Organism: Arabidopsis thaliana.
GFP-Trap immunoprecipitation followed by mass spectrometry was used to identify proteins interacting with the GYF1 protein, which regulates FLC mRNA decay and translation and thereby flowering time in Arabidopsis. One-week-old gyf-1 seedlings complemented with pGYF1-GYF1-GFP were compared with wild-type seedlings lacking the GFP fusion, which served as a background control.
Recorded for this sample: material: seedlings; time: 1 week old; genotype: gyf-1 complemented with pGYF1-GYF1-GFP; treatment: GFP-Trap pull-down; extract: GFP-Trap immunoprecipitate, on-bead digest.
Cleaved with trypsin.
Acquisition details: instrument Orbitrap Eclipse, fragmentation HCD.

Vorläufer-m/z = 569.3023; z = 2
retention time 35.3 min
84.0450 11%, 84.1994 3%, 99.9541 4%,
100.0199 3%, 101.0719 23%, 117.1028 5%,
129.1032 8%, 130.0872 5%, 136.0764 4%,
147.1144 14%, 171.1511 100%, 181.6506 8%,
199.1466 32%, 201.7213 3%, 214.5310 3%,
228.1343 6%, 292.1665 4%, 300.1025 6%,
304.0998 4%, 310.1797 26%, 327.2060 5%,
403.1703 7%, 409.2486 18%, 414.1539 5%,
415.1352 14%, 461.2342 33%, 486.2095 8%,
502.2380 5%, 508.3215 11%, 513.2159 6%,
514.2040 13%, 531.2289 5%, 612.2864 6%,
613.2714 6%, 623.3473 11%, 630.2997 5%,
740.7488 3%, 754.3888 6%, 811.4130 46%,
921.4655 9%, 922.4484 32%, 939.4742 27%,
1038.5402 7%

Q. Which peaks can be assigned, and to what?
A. y1 +K (147.1144); y2 +Y (310.1797); y3 +V (409.2486); y4 +V (508.3215); y5 +D (623.3473); y6 +M (754.3888); y7 +G (811.4130); y8 +Q (939.4742); y9 +V (1038.5402); b2 +VV (199.1466); b3 +Q (327.2060); b6 +GMD (630.2997); y1-H2O (129.1032); y1-NH3 (130.0872); y2-H2O (292.1665); y8-H2O (921.4655); y8-NH3 (922.4484); y8-H2O++ (461.2342); b6-H2O (612.2864); b6-NH3 (613.2714); a2 (171.1511); int(GMD) (304.0998); int(GMDV) (403.1703); imm. Q-NH3 (84.0450); imm. Q (101.0719); imm. Y (136.0764)

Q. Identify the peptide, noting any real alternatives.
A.
  VVQGMDVVYK (prob. 0.99)

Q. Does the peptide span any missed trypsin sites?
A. The peptide contains none.

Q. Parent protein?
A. Peptidyl-prolyl cis-trans isomerase CYP19-4 (CYP19-4, Q8LDP4), residues 167 to 176 (not unique: other genes encoding it, 1).